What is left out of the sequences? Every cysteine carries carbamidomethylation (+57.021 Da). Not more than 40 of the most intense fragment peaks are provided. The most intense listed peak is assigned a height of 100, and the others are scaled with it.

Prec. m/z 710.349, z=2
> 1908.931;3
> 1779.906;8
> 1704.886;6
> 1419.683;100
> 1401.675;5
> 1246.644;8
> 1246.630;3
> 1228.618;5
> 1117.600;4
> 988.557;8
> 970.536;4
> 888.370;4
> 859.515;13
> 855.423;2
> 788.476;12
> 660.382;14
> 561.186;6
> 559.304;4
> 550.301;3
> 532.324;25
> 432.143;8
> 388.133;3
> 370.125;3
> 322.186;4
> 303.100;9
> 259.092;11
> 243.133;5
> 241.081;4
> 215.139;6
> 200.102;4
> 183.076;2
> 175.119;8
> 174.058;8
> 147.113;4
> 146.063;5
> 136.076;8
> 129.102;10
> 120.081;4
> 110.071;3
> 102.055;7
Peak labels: 175.119 y1; 322.186 y2; 532.324 y4; 660.382 y5; 788.476 y6; 859.515 y7; 988.557 y8; 1117.600 y9; 559.304 y9++; 1246.644 y10; 174.058 b1; 303.100 b2; 432.143 b3; 561.186 b4; 888.370 b7; 550.301 y9-H2O++; 146.063 a1; 241.081 internal EE-H2O; 259.092 internal EE; 370.125 internal EEE-H2O; 388.133 internal EEE; 102.055 imm E; 120.081 imm F
Call: [Acetyl]-MEEEAKQPIFR, probability 99%
Mods: acetylation on the N-terminus
Theoretical neutral mass: 1418.6864 Da
Matched intensity: 49%
Cleavages seen: 9 of 10
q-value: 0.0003

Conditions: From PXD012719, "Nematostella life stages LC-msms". Source species: Nematostella vectensis. The digest was prepared with trypsin. MS instrument: Q Exactive. Note that fragments of known charge are reported as if singly charged.